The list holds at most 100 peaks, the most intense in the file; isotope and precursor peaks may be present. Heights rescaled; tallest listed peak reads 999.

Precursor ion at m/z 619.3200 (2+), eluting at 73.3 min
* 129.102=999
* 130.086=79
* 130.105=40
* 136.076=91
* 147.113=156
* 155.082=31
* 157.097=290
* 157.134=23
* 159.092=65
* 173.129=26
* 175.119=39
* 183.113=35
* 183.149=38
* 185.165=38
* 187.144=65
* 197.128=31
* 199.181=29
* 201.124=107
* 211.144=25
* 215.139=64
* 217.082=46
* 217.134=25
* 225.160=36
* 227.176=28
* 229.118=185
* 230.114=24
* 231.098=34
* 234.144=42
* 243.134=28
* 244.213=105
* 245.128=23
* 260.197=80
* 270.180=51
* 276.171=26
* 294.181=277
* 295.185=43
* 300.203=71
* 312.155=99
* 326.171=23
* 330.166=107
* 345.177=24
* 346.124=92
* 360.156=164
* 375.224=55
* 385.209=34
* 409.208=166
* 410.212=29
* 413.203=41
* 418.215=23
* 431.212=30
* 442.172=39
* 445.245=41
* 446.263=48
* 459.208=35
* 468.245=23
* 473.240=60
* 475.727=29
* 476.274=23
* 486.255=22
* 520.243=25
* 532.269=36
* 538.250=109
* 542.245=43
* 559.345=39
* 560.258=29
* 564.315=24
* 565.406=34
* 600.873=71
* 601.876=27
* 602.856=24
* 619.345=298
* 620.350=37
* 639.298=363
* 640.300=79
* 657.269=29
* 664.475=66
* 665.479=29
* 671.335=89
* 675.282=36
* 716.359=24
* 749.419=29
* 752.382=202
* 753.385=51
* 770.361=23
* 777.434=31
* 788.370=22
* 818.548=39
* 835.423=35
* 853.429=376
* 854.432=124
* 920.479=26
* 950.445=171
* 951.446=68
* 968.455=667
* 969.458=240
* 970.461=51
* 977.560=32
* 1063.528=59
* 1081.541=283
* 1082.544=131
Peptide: GVIDTLTEDFK
Chance of being right: 0.99
Modifications: none
Elemental formula: C55H88N12O20
Matched intensity: 71%
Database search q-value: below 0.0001
Source protein: dihydropyrimidinase (EHI_024420, C4M0I4)
Location: 187-197
Species: Entamoeba histolytica
Observed mass: 1236.625 Da
Order not fixed by the main ion series: G1-V2
Peaks accounted for: 147.11: y1, 294.18: y2, 409.21: y3, 538.25: y4, 639.30: y5, 752.38: y6, 853.43: y7, 968.46: y8, 1081.54: y9, 157.10: b2, 270.18: b3, 385.21: b4, 486.26: b5, 130.09: y1-NH3, 276.17: y2-H2O, 520.24: y4-H2O, 835.42: y7-H2O, 418.22: y7-H2O(2+), 950.45: y8-H2O, 475.73: y8-H2O(2+), 1063.53: y9-H2O, 532.27: y9-H2O(2+), 468.25: b5-H2O, 129.10: a2, 187.14: int. TL-CO, 197.13: int. TL-H2O, 201.12: int. ID-CO, 215.14: int. TL, 217.08: int. DT, 229.12: int. ID, 231.10: int. TE, 312.16: int. IDT-H2O, 330.17: int. IDT, 346.12: int. TED, 431.21: int. DTLT, 459.21: int. LTED, 130.11: a2+i, 295.19: y2+i, 410.21: y3+i, 640.30: y5+i, 753.39: y6+i, 854.43: y7+i, 951.45: y8-H2O+i, 969.46: y8+i, 970.46: y8+2i, 1082.54: y9+i

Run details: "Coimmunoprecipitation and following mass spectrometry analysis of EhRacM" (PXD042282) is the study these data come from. The sample was prepared from Entamoeba histolytica HM-1:IMSS. Proteins were digested with trypsin. Measured on Orbitrap Fusion Lumos.